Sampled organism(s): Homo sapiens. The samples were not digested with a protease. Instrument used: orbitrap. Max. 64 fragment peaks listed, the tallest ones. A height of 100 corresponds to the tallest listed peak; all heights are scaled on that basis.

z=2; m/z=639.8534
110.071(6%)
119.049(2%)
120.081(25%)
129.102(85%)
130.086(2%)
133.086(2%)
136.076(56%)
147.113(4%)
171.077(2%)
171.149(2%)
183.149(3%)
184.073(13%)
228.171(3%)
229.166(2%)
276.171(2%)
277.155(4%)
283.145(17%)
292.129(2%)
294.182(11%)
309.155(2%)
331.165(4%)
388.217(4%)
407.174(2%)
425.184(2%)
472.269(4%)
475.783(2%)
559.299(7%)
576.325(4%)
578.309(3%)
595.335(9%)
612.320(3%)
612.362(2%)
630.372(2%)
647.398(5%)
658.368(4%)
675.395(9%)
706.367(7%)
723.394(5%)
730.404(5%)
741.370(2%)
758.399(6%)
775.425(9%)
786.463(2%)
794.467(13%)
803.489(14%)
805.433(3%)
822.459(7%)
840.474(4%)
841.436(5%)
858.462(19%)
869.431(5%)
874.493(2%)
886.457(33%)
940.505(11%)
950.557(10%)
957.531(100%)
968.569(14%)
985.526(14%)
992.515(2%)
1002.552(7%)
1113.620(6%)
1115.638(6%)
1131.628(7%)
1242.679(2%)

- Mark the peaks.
  294.182 [y2 +KF]; 840.474 [y6]; 968.569 [y7 +K]; 1115.638 [y8 +F]; 595.335 [b4]; 758.399 [b5 +Y]; 886.457 [b6 +Q]; 985.526 [b7 +V]; 1113.620 [b8 +K]; 276.171 [y2-H2O]; 277.155 [y2-NH3]; 578.309 [b4-NH3]; 741.370 [b5-NH3]; 869.431 [b6-NH3]; 283.145 [a2]; 730.404 [a5]; 858.462 [a6]; 957.531 [a7]; 576.325 [int. KRYQ]; 120.081 [F immonium]; 136.076 [Y immonium]

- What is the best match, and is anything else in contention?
  YFKRYQVKF
Assignment confidence: 0.99

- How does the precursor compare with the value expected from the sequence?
  Taking 639.8533 as the calculated m/z, the error equals +0.1 ppm.

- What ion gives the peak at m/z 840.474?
  m/z 840.474: y6, the last 6 residues (RYQVKF), charge 1+.

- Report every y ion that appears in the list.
  y2, y6, y7 and y8.